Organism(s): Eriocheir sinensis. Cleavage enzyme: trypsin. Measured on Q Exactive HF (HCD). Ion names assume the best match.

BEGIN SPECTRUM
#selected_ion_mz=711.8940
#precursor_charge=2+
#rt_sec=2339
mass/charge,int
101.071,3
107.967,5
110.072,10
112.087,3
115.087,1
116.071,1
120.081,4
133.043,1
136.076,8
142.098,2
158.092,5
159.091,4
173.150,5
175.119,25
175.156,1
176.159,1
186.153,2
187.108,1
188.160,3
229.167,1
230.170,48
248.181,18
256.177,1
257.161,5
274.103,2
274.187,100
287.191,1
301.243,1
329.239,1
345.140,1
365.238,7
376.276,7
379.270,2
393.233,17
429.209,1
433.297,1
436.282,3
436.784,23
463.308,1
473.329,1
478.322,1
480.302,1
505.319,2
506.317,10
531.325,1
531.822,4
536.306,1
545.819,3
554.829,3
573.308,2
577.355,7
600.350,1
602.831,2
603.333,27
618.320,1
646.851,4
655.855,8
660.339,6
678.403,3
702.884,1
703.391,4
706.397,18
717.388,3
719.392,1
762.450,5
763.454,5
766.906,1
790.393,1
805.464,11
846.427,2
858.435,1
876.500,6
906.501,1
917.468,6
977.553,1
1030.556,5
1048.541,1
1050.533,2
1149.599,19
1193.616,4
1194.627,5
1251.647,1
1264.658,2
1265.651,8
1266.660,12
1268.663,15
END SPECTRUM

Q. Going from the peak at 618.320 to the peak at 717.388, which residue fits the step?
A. For a gap of 99.068, the match is valine (V), with residue mass 99.068.

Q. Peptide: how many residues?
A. The peptide is 11 residues long.

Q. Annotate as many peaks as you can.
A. 112.087 imm. R-17, 136.076 imm. Y, 158.092 y(1)-17, 175.119 y(1), 230.170 intact tag, 256.177 y(2)-18, 257.161 y(2)-17, 274.103 internal-TGD, 274.187 y(2), 345.140 internal-ATGD, 365.238 a(1), 393.233 b(1), 429.209 y(4)-17, 478.322 a(2), 506.317 b(2), 577.355 b(3), 618.320 y(6), 678.403 a(4), 702.884 precursor-18^2+, 706.397 b(4), 717.388 y(7), 805.464 b(5), 846.427 y(8), 876.500 b(6), 917.468 y(9), 977.553 b(7), 1030.556 y(10), 1149.599 b(9)

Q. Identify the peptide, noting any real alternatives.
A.
- (+229.16)-YLAEVATGDVR, probability 0.99

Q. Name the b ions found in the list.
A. b1, b2, b3, b4, b5, b6, b7 and b9.

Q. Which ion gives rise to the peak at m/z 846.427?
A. Ion: y(8). m/z: 846.427. Corresponds to the last 8 residues (EVATGDVR), charge 1+.